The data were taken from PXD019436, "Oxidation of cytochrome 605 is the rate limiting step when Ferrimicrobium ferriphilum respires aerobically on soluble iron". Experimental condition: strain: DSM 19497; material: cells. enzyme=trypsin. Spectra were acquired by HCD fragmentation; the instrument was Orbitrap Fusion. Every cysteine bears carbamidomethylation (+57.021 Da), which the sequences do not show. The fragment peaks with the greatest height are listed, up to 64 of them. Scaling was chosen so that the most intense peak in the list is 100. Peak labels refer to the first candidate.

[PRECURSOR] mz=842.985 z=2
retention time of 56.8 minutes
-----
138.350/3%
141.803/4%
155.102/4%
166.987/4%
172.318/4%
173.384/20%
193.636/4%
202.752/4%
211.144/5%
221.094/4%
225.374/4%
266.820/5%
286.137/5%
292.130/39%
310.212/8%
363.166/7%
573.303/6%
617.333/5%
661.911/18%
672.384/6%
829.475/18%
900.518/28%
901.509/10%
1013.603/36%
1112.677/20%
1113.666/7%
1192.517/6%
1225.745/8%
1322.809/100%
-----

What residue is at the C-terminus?
The residue is arginine (R).

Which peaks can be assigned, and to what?
- 617.333: y5
- 829.475: y7 +VI
- 900.518: y8 +A
- 1013.603: y9 +I
- 1112.677: y10 +V
- 1225.745: y11 +L
- 1322.809: y12 +P
- 661.911: y12^2
- 221.094: b2 +GY
- 292.130: b3 +A
- 363.166: b4 +A
- 573.303: b6 +PL
- 672.384: b7 +V
- 211.144: internal PL
- 310.212: internal PLV

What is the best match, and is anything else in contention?
GYAAPLVIAVIEELAR - confident

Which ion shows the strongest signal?
The peak at m/z 1322.809 belongs to y12, i.e. the last 12 residues (PLVIAVIEELAR), charge 1+.